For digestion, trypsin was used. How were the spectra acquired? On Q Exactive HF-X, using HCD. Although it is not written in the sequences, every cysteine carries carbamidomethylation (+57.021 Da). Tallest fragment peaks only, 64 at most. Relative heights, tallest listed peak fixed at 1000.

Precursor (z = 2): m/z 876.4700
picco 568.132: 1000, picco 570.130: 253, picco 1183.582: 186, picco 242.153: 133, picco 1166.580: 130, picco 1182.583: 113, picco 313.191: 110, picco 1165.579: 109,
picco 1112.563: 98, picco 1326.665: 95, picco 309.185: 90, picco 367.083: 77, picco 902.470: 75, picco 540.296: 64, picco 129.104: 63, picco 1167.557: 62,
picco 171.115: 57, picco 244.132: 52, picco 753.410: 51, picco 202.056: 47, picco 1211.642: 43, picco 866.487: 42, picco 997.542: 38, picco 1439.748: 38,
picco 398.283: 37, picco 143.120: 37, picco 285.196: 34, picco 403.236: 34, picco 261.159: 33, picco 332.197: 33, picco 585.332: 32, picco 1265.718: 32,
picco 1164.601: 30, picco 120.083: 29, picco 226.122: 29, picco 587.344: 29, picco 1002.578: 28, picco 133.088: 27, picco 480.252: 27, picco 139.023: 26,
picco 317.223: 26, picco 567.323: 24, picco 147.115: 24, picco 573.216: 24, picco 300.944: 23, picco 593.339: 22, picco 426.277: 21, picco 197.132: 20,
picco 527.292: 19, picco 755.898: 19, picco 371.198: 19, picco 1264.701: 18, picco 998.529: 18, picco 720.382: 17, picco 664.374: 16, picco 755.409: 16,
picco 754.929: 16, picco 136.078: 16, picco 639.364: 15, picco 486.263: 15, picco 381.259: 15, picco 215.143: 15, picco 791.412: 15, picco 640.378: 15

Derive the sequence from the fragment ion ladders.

The 2+ precursor at m/z 876.4700 corresponds to a neutral mass of 1750.925 Da.

y ladder as read from the C-terminus, with water plus a proton (19.018) as the base:
y1 147.115: +128.097 = K
y ion 261.159: +114.044 = perhaps N, or G + G
y ion 332.197: +71.038 = A
y ion 403.236: +71.039 = A
y ion 540.296: +137.060 = H
y ion 639.364: +99.068 = V
y ion 753.410: +114.046 = N
y ion 997.542: +244.132 = possibly F + P, or L/I + M
y ion 1112.563: +115.021 = D
y ion 1211.642: +99.079 = V
y ion 1326.665: +115.023 = D
y ion 1439.748: +113.083 = L/I
Going from the last y ion to the whole peptide (MH+): 312.18 = perhaps R + R

Here is the b series, read from the N-terminus and starting from a proton (1.007):
b2 171.115: +170.108 = possibly A + V, or G + L/I
b3 242.153: +71.038 = A
b4 313.191: +71.038 = A
b5 426.277: +113.086 = L/I
b7 640.378: +214.101 = possibly D + V
b8 755.409: +115.031 = D

Reading, N- to C-terminus: <gap 170.108>AALDVD<gap 244.132>NVHAA<gap 114.044>K (unresolved stretches are given as masses). Mass does not tell L from I, so L stands for either.

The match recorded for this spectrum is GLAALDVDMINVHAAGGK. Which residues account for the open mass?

GL weighs 170.106, for the gap of 170.108.
MI weighs 244.125, for the gap of 244.132.
GG weighs 114.043, for the gap of 114.044.
Total: 1750.904 Da calculated, 1750.925 Da from the precursor.

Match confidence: 99%
Fragment matches:
129.104  y1-H2O
143.120  a2
147.115  y1
171.115  b2
242.153  b3
244.132  y3-NH3
261.159  y3
285.196  a4
313.191  b4
332.197  y4
371.198  int AALD
398.283  a5
403.236  y5
426.277  b5
540.296  y6
639.364  y7
640.378  b7
720.382  y14^2
753.410  y8
755.409  b8
755.898  y15^2
791.412  y16^2
997.542  y10
1112.563  y11
1211.642  y12
1326.665  y13
1439.748  y14